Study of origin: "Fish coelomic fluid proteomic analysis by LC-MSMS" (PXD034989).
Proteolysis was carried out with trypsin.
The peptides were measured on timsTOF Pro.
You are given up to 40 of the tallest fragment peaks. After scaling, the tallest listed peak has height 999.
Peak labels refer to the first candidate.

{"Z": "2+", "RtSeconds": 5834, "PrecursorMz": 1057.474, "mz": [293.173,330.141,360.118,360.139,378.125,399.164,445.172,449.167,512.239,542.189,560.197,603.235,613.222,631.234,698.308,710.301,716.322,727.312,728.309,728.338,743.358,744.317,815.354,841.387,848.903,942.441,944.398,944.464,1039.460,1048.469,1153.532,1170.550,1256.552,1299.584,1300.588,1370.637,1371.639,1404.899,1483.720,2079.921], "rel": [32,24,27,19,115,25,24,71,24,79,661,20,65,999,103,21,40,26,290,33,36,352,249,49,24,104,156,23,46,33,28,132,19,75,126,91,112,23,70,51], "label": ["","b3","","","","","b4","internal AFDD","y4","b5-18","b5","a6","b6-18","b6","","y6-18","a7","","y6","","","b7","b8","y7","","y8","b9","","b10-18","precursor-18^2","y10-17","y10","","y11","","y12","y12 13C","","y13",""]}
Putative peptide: [-17.0265]-QAFDDAIAELDTLSEDSYK
Assignment confidence: secure
Modified residues: cyclisation to pyroglutamate on the N-terminus | Elemental formula: C92H136N20O37 | Calculated monoisotopic mass: 2112.9375 Da | Share of listed intensity explained: 85% | Bonds covered: 11 of 18 | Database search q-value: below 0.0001 | Order taken from the database: Q1-F3, L10-D11, S14-E15, D16-K19